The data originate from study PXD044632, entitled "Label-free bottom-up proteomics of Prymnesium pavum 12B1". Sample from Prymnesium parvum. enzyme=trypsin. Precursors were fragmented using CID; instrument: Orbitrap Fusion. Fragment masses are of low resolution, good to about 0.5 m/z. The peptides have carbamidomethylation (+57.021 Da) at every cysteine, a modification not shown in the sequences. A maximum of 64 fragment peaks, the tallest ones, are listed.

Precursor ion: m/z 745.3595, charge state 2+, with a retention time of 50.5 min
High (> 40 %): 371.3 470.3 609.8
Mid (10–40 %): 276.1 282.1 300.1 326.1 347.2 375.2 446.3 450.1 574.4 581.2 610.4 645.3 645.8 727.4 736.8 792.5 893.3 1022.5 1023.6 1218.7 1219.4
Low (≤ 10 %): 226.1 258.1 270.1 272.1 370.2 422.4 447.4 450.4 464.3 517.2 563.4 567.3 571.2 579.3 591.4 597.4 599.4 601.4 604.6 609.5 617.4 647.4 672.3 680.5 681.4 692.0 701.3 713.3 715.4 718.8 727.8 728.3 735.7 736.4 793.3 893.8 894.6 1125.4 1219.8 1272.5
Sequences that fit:
1) EAAPVETSMQVEAK 99%
PTMs: none
Monoisotopic mass: 1488.7130 Da
Share of listed intensity explained: 37%
Bonds covered: 9 of 13
Protein: Uncharacterized protein (AB1Y20_022196, A0AB34JHP2)
Species: Prymnesium parvum
Neutral mass: 1488.704 Da
Residues the ladder does not order: E1-A2, P4-V5, S8-M9, A13-K14
Annotation: 609.8 y11++, 1218.7 y11, 1022.5 y9, 893.3 y8, 792.5 y7, 645.3 y12++, 446.3 y4, 450.1 b5-H2O, 1023.6 y9 M+1, 347.2 y3, 574.4 y5, 597.4 b6, 680.5 b7-H2O, 272.1 b3, 736.4 p-H2O++, 793.3 y7 M+1, 1272.5 b12, 579.3 b6-H2O